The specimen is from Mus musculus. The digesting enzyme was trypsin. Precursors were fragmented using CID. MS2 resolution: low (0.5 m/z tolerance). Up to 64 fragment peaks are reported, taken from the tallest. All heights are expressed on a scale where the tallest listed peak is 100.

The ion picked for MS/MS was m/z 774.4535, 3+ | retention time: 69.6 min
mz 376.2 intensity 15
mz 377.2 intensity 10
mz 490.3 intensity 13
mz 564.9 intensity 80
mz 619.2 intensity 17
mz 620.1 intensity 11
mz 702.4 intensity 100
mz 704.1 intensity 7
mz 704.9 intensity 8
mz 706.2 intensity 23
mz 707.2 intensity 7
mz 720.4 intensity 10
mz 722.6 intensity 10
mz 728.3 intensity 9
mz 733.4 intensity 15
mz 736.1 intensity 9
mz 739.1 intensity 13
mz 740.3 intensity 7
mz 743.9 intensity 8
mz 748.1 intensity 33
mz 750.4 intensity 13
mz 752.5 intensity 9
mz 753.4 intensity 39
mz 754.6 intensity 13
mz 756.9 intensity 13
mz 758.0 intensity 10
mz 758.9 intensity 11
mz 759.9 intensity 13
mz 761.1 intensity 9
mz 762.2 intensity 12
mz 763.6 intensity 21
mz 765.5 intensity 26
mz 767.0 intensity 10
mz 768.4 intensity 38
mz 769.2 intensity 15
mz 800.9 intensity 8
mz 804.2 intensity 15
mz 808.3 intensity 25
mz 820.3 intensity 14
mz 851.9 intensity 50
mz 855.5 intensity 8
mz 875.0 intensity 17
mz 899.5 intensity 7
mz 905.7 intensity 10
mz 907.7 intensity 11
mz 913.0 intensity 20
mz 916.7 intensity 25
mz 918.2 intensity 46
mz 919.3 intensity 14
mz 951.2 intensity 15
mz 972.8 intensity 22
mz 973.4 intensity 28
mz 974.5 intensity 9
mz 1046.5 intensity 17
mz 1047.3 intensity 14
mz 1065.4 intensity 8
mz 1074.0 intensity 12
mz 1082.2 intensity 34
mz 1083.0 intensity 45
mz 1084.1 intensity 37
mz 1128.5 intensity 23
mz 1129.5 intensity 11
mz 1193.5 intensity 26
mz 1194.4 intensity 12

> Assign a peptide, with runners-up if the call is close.
* [TMT6plex]-FLESPDFQPNIAK[TMT6plex]K[TMT6plex] (confidence 99%)

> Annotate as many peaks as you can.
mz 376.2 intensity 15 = y1
mz 377.2 intensity 10 = none
mz 490.3 intensity 13 = b2
mz 564.9 intensity 80 = y6 2+
mz 619.2 intensity 17 = b3
mz 620.1 intensity 11 = none
mz 702.4 intensity 100 = y8 2+
mz 704.1 intensity 7 = none
mz 704.9 intensity 8 = none
mz 706.2 intensity 23 = b4
mz 707.2 intensity 7 = b4 M+1
mz 720.4 intensity 10 = none
mz 722.6 intensity 10 = none
mz 728.3 intensity 9 = none
mz 733.4 intensity 15 = y2
mz 736.1 intensity 9 = none
mz 739.1 intensity 13 = none
mz 740.3 intensity 7 = none
mz 743.9 intensity 8 = none
mz 748.1 intensity 33 = none
mz 750.4 intensity 13 = b11-H2O 2+
mz 752.5 intensity 9 = none
mz 753.4 intensity 39 = none
mz 754.6 intensity 13 = none
mz 756.9 intensity 13 = none
mz 758.0 intensity 10 = none
mz 758.9 intensity 11 = none
mz 759.9 intensity 13 = y9 2+ or b11 2+
mz 761.1 intensity 9 = none
mz 762.2 intensity 12 = none
mz 763.6 intensity 21 = none
mz 765.5 intensity 26 = none
mz 767.0 intensity 10 = none
mz 768.4 intensity 38 = prec-H2O 3+
mz 769.2 intensity 15 = none
mz 800.9 intensity 8 = none
mz 804.2 intensity 15 = y3
mz 808.3 intensity 25 = y10 2+
mz 820.3 intensity 14 = none
mz 851.9 intensity 50 = y11 2+
mz 855.5 intensity 8 = none
mz 875.0 intensity 17 = none
mz 899.5 intensity 7 = y4-H2O
mz 905.7 intensity 10 = none
mz 907.7 intensity 11 = none
mz 913.0 intensity 20 = none
mz 916.7 intensity 25 = y12 2+
mz 918.2 intensity 46 = b6
mz 919.3 intensity 14 = b6 M+1
mz 951.2 intensity 15 = none
mz 972.8 intensity 22 = none
mz 973.4 intensity 28 = b13 2+ or y13 2+
mz 974.5 intensity 9 = none
mz 1046.5 intensity 17 = none
mz 1047.3 intensity 14 = none
mz 1065.4 intensity 8 = b7
mz 1074.0 intensity 12 = none
mz 1082.2 intensity 34 = none
mz 1083.0 intensity 45 = none
mz 1084.1 intensity 37 = none
mz 1128.5 intensity 23 = y6
mz 1129.5 intensity 11 = y6 M+1
mz 1193.5 intensity 26 = b8
mz 1194.4 intensity 12 = b8 M+1

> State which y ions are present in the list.
y1, y2, y3, y6, y8, y10, y11 and y12.

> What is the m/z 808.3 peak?
That's y10 2+ at m/z 808.3, in other words the last 10 residues (PDFQPNIAKK), charge 2+.